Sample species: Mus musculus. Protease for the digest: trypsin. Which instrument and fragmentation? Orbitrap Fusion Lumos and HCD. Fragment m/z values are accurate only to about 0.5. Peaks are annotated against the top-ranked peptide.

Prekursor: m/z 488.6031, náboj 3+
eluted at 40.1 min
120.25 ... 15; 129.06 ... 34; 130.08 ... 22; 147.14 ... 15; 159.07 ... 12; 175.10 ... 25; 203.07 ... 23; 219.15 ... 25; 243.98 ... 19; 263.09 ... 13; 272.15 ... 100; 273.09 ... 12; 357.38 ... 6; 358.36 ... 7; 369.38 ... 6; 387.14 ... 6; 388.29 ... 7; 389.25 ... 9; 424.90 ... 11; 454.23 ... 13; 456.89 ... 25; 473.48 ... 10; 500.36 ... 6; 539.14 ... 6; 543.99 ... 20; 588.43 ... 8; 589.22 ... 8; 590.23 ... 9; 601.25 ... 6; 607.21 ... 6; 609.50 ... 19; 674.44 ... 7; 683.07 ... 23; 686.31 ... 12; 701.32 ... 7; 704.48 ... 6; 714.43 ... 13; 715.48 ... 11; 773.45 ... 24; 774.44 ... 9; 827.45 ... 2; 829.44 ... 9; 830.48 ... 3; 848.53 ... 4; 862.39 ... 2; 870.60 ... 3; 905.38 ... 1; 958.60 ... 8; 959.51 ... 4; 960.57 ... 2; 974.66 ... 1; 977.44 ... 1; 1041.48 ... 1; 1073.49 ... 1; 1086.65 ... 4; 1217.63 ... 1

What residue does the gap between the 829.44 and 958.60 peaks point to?
gap=129.16; residue=glutamate (E); residue mass=129.04

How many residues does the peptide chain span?
12 amino acid residues.

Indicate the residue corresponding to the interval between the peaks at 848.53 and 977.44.
Subtraction gives 128.91, which matches the residue mass of glutamate (E) (129.04).

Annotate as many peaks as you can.
147.14 -> y1 +K, 388.29 -> y3 +IQ, 829.44 -> y7, 958.60 -> y8 +E, 1086.65 -> y9 +K, 543.99 -> y9++, 1217.63 -> y10 +M, 609.50 -> y10++, 683.07 -> y11++ +F, 848.53 -> b7, 424.90 -> b7++, 977.44 -> b8 +E, 539.14 -> b9++ +V, 129.06 -> y1-H2O, 219.15 -> a2, 120.25 -> immonium F

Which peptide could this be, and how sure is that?
VFMKEVNEVIQK (high, 99%)

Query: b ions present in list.
b7, b8 and b9.